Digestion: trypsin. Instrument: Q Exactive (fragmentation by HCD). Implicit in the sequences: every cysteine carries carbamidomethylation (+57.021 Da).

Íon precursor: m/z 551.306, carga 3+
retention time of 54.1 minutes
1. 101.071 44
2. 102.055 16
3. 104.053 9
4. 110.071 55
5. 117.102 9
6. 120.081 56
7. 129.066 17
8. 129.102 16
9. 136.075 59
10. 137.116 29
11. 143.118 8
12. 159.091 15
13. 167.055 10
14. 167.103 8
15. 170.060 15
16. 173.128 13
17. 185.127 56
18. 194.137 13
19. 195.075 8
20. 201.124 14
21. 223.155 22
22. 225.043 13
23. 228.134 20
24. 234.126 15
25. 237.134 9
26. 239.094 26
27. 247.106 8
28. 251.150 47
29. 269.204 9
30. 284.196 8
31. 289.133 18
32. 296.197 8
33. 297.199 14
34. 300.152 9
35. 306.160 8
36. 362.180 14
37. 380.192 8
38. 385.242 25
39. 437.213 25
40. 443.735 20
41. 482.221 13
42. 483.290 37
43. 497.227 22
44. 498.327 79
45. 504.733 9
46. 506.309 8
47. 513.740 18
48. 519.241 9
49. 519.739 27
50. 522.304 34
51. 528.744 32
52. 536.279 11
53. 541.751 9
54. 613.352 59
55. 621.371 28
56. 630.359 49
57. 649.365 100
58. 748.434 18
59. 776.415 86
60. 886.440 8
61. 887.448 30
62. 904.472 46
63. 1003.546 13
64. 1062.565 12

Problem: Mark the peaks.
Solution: 185.127 -> y1 +R[Label:13C(6)15N(4)] | 284.196 -> y2 +V | 385.242 -> y3 +T | 498.327 -> y4 +L | 613.352 -> y5 +D | 776.415 -> y6 +Y | 904.472 -> y7 +Q | 1003.546 -> y8 +V | 251.150 -> b2 +HL | 380.192 -> b3 +E | 437.213 -> b4 +G | 649.365 -> b6 +LV | 748.434 -> b7 +V | 887.448 -> y7-NH3 | 443.735 -> y7-H2O 2+ | 362.180 -> b3-H2O | 223.155 -> a2 | 621.371 -> a6 | 173.128 -> internal TV-CO | 201.124 -> internal TV | 228.134 -> internal VQ | 300.152 -> internal LEG | 101.071 -> imm(Q) | 102.055 -> imm(E) | 110.071 -> imm(H) | 136.075 -> imm(Y)

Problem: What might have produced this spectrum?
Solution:
1. HLEGLVVQYDLTVR[Label:13C(6)15N(4)] [99%]

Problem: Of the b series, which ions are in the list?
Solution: b2, b3, b4, b6 and b7.

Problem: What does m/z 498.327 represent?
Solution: That's y4 at m/z 498.327, in other words the last 4 residues (LTVR), charge 1+.